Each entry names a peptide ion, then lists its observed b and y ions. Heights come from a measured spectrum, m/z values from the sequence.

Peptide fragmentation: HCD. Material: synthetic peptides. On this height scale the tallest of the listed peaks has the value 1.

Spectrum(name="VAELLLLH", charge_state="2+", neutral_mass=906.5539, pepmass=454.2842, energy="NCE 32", peak_list=[(156.077, 1.000, "y1"), (171.113, 0.630, "b2"), (269.161, 0.630, "y2"), (300.155, 0.190, "b3"), (382.245, 0.340, "y3"), (495.329, 0.290, "y4"), (526.324, 0.030, "b5"), (608.413, 0.220, "y5"), (737.456, 0.260, "y6"), (808.493, 0.250, "y7")])

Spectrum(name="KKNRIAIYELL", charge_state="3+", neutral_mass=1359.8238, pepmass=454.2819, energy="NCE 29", peak_list=[(129.102, 0.050, "b2²⁺"), (132.102, 0.410, "y1"), (245.186, 0.080, "y2"), (356.235, 0.020, "b6²⁺"), (412.777, 0.120, "b7²⁺"), (494.309, 0.250, "b8²⁺"), (558.830, 1.000, "b9²⁺"), (615.372, 0.370, "b10²⁺"), (711.462, 0.020, "b6"), (824.547, 0.050, "b7"), (987.610, 0.020, "b8"), (1116.652, 0.070, "b9")])

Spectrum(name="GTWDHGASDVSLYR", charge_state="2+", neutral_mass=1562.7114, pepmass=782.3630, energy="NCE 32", peak_list=[(159.076, 0.030, "b2"), (175.119, 0.150, "y1"), (338.182, 0.050, "y2"), (451.266, 0.040, "y3"), (460.183, 0.020, "b4"), (538.298, 0.100, "y4"), (552.775, 0.580, "y10²⁺"), (597.242, 0.150, "b5"), (610.289, 0.170, "y11²⁺"), (637.367, 0.340, "y5"), (654.263, 0.090, "b6"), (695.307, 0.020, "b13²⁺"), (703.328, 0.150, "y12²⁺"), (725.300, 0.060, "b7"), (752.394, 0.070, "y6"), (753.852, 0.050, "y13²⁺"), (839.426, 0.220, "y7"), (910.463, 0.240, "y8"), (927.359, 0.080, "b9"), (967.484, 1.000, "y9"), (1026.427, 0.030, "b10"), (1104.543, 0.320, "y10"), (1113.460, 0.020, "b11"), (1219.570, 0.170, "y11"), (1226.544, 0.030, "b12"), (1389.607, 0.010, "b13"), (1405.650, 0.020, "y12")])

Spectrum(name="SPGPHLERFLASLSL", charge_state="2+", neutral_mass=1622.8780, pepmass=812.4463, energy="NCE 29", peak_list=[(110.071, 0.010, "immonium H"), (132.102, 0.070, "y1"), (185.092, 0.100, "b2"), (219.134, 0.390, "y2"), (242.114, 0.050, "b3"), (332.218, 0.050, "y3"), (339.166, 0.020, "b4"), (419.250, 0.030, "y4"), (476.225, 0.040, "b5"), (490.287, 0.050, "y5"), (511.264, 0.150, "b9²⁺"), (567.806, 0.250, "b10²⁺"), (589.309, 0.080, "b6"), (603.325, 0.530, "b11²⁺"), (643.367, 0.090, "y11²⁺"), (646.841, 1.000, "b12²⁺"), (691.893, 0.210, "y12²⁺"), (703.383, 0.800, "b13²⁺"), (718.352, 0.050, "b7"), (720.404, 0.430, "y13²⁺"), (746.899, 0.780, "b14²⁺"), (768.930, 0.290, "y14²⁺"), (874.453, 0.030, "b8"), (906.541, 0.070, "y8"), (1035.583, 0.140, "y9"), (1134.605, 0.110, "b10"), (1148.667, 0.150, "y10"), (1205.643, 0.140, "b11"), (1285.726, 0.050, "y11"), (1292.675, 0.100, "b12"), (1382.779, 0.080, "y12"), (1405.759, 0.090, "b13"), (1439.801, 0.150, "y13")])

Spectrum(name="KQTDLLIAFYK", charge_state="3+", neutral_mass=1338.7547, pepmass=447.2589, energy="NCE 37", peak_list=[(147.113, 0.736, "y1"), (257.161, 0.125, "b2"), (310.176, 1.000, "y2"), (358.208, 0.139, "b3"), (457.245, 0.417, "y3"), (473.235, 0.417, "b4"), (528.282, 0.778, "y4"), (586.320, 0.583, "b5"), (641.366, 0.431, "y5"), (699.404, 0.292, "b6")])

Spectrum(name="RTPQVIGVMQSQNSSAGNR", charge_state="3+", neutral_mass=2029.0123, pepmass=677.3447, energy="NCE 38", peak_list=[(175.119, 0.250, "y1"), (242.137, 0.030, "b4²⁺"), (258.156, 0.060, "b2"), (289.162, 0.030, "y2"), (291.672, 0.050, "b5²⁺"), (346.183, 0.190, "y3"), (348.214, 0.030, "b6²⁺"), (376.724, 0.190, "b7²⁺"), (417.220, 0.260, "y4"), (426.259, 0.060, "b8²⁺"), (483.267, 0.340, "b4"), (504.252, 0.310, "y5"), (582.336, 0.620, "b5"), (591.284, 0.470, "y6"), (695.420, 0.280, "b6"), (705.327, 0.650, "y7"), (752.441, 1.000, "b7"), (833.386, 0.290, "y8"), (851.510, 0.710, "b8"), (920.418, 0.680, "y9"), (982.550, 0.310, "b9"), (1048.477, 0.260, "y10"), (1110.609, 0.110, "b10"), (1179.517, 0.150, "y11"), (1335.607, 0.070, "y13")])

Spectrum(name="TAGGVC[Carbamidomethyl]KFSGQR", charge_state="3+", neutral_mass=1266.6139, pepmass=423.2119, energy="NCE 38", peak_list=[(173.092, 0.240, "b2"), (175.119, 0.390, "y1"), (287.135, 0.020, "b4"), (303.178, 0.020, "y2"), (360.199, 0.150, "y3"), (361.701, 0.030, "y6²⁺"), (441.716, 0.150, "y7²⁺"), (447.231, 0.520, "y4"), (519.761, 0.030, "y9²⁺"), (548.272, 0.080, "y10²⁺"), (583.790, 0.020, "y11²⁺"), (594.299, 1.000, "y5"), (722.394, 0.490, "y6"), (882.425, 0.480, "y7"), (981.493, 0.020, "y8")])

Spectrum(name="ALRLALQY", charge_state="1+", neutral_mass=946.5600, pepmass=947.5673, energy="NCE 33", peak_list=[(185.128, 0.447, "b2"), (310.140, 0.255, "y2"), (341.230, 1.000, "b3"), (454.314, 0.319, "b4"), (638.435, 0.340, "b6"), (763.446, 0.192, "y6"), (766.493, 1.000, "b7")])

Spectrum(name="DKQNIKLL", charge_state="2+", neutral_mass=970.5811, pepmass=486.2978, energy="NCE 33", peak_list=[(132.102, 0.360, "y1"), (244.129, 0.530, "b2"), (245.186, 1.000, "y2"), (364.208, 0.100, "b6²⁺"), (372.188, 0.360, "b3"), (373.281, 0.640, "y3"), (420.751, 0.740, "b7²⁺"), (428.784, 0.290, "y7²⁺"), (486.231, 0.170, "b4"), (486.365, 0.080, "y4"), (599.315, 0.740, "b5"), (600.408, 0.180, "y5"), (727.410, 0.370, "b6"), (728.466, 0.210, "y6"), (840.494, 0.100, "b7")])

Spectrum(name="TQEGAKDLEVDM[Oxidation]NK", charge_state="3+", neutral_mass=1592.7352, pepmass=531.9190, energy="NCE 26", peak_list=[(147.113, 0.010, "y1"), (230.114, 0.380, "b2"), (261.156, 0.020, "y2"), (311.647, 0.040, "y5²⁺"), (359.156, 0.060, "b3"), (365.672, 0.010, "b7²⁺"), (408.191, 0.040, "y3"), (422.214, 0.010, "b8²⁺"), (486.735, 0.030, "b9²⁺"), (523.218, 0.160, "y4"), (554.271, 0.030, "y9²⁺"), (589.790, 0.020, "y10²⁺"), (615.310, 0.010, "b6"), (618.300, 0.290, "y11²⁺"), (622.286, 0.190, "y5"), (682.822, 1.000, "y12²⁺"), (730.337, 0.040, "b7"), (746.851, 0.060, "y13²⁺"), (751.329, 0.100, "y6"), (843.421, 0.040, "b8"), (864.413, 0.040, "y7"), (972.463, 0.050, "b9"), (979.440, 0.040, "y8")])

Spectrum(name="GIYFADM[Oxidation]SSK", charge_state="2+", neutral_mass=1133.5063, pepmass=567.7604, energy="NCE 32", peak_list=[(147.113, 0.037, "y1"), (171.113, 0.241, "b2"), (234.145, 0.056, "y2"), (321.177, 0.111, "y3"), (334.176, 0.204, "b3"), (401.176, 0.037, "y7²⁺"), (468.212, 0.185, "y4"), (482.708, 0.056, "y8²⁺"), (583.239, 0.259, "y5"), (654.276, 1.000, "y6"), (801.345, 0.722, "y7"), (964.408, 0.370, "y8")])